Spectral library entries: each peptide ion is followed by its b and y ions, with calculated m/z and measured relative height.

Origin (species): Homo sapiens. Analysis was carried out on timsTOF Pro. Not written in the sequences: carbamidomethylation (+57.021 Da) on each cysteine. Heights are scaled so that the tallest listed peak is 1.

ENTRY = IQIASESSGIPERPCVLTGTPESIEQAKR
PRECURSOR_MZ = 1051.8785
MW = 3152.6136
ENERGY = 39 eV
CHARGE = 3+
(242.15,0.40) b2
(316.18,0.41) y5²⁺
(355.23,1.00) b3
(426.27,0.57) b4
(502.31,0.09) y4
(529.29,0.45) y9²⁺
(579.81,0.10) y10²⁺
(608.32,0.30) y11²⁺
(642.35,0.47) b6
(658.84,0.33) y12²⁺
(715.39,0.42) y13²⁺
(729.38,0.39) b7
(733.39,0.93) b14²⁺
(816.41,0.20) b8
(862.94,0.70) b16²⁺
(873.43,0.31) b9
(986.52,0.52) b10
(1057.56,0.10) y9
(1084.56,0.37) y19²⁺
(1169.61,0.28) y21²⁺
(1213.13,0.10) y22²⁺
(1215.63,0.38) y11
(1364.68,0.10) y25²⁺
(1400.20,0.21) y26²⁺
(1456.74,0.25) y27²⁺

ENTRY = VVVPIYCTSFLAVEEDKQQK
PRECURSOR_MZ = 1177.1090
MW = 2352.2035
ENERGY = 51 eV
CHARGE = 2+
(275.17,0.68) y2
(298.21,0.55) b3
(395.27,0.43) b4
(403.23,0.60) y3
(508.35,0.45) b5
(531.32,0.61) y4
(646.35,0.36) y5
(671.41,0.55) b6
(775.39,0.27) y6
(831.44,0.24) b7
(904.44,1.00) y7
(932.49,0.59) b8
(1003.51,0.46) y8
(1019.52,0.33) b9
(1074.54,0.28) y9
(1166.59,0.29) b10
(1187.63,0.11) y10
(1279.68,0.55) b11
(1334.70,0.40) y11
(1350.71,0.11) b12
(1682.81,0.25) y14

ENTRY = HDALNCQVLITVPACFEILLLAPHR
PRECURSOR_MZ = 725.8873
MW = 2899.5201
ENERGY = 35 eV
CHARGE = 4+
(276.13,0.39) b5²⁺
(312.18,0.25) y2
(324.13,0.22) b3
(356.15,0.38) b6²⁺
(409.23,0.48) y3
(420.18,0.25) b7²⁺
(437.21,0.54) b4
(469.71,0.60) b8²⁺
(480.27,1.00) y4
(526.25,0.25) b9²⁺
(531.33,0.32) y9²⁺
(551.26,0.54) b5
(582.80,0.30) b10²⁺
(593.35,0.56) y5
(633.32,0.38) b11²⁺
(706.44,0.25) y6
(711.29,0.33) b6
(720.40,0.36) y12²⁺
(768.92,0.65) y13²⁺
(818.46,0.33) y14²⁺
(819.52,0.25) y7
(839.35,0.20) b7
(868.98,0.38) y15²⁺
(925.52,0.11) y16²⁺
(932.60,0.28) y8
(938.41,0.32) b8
(1051.50,0.06) b9
(1061.65,0.22) y9
(1095.63,0.13) y19²⁺
(1164.58,0.11) b10
(1208.71,0.13) y10
(1536.84,0.11) y13

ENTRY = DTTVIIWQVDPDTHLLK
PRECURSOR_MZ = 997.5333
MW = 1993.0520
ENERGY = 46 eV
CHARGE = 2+
(260.20,0.17) y2
(318.13,0.35) b3
(373.28,0.38) y3
(417.20,0.38) b4
(510.34,0.28) y4
(530.28,1.00) b5
(611.39,0.14) y5
(643.37,0.15) b6
(726.41,0.26) y6
(823.47,0.18) y7
(829.45,0.05) b7
(938.49,0.28) y8
(957.50,0.18) b8
(1037.56,0.15) y9
(1056.57,0.11) b9
(1165.62,0.27) y10
(1171.60,0.10) b10
(1351.70,0.14) y11
(1464.78,0.05) y12

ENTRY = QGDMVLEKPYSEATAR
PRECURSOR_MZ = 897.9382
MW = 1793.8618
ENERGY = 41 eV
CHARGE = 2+
(301.11,0.31) b3
(418.24,0.39) y4
(432.15,0.26) b4
(531.22,0.28) b5
(547.28,0.19) y5
(634.32,0.58) y6
(644.31,0.10) b6
(773.35,0.38) b7
(797.38,0.18) y7
(894.43,1.00) y8
(901.44,0.40) b8
(1022.53,0.12) y9
(1151.57,0.27) y10
(1264.65,0.43) y11